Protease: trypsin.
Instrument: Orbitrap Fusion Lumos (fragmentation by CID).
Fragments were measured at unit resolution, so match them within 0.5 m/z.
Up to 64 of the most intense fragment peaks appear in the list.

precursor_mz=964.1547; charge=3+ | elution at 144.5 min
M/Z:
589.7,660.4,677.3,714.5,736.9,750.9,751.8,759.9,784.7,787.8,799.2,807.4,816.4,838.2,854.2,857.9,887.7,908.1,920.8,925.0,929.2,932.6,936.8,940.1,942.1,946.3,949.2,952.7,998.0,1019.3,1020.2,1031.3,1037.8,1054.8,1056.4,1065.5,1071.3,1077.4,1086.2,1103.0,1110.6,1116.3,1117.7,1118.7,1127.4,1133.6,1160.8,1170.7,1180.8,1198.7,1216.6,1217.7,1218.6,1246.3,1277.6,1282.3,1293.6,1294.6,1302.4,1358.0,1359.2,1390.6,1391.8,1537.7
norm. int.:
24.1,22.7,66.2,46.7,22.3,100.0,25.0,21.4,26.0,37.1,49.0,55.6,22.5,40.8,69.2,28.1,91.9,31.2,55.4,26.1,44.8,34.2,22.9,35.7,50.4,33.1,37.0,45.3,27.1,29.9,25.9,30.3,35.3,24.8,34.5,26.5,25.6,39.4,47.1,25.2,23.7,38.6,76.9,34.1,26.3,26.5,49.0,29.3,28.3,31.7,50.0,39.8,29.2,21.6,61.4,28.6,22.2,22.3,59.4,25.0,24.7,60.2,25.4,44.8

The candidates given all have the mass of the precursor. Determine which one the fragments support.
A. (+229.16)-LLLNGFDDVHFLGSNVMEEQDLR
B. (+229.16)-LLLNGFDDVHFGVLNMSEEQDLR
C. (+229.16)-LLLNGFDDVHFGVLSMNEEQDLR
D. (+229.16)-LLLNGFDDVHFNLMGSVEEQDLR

A. Matched b and y ion counts: 18 for A, 14 for B, 14 for C and 14 for D.

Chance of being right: 0.99
Peak assignments:
y(5): 660.4
y(8): 1019.3
y(9): 1133.6
y(11): 1277.6
y(12): 1390.6
y(13): 1537.7
y(14)^2+: 838.2
y(19)^3+: 736.9
b(8): 1117.7
b(9): 1216.6
b(10)^2+: 677.3
b(11)^2+: 750.9
b(12)^2+: 807.4
b(15)^2+: 936.8
b(18)^2+: 1116.3
b(19)^2+: 1180.8
b(21)^2+: 1302.4
y(15)^2+ or b(6): 887.7
b(8) 13C: 1118.7
b(9) 13C: 1217.7
y(12) 13C: 1391.8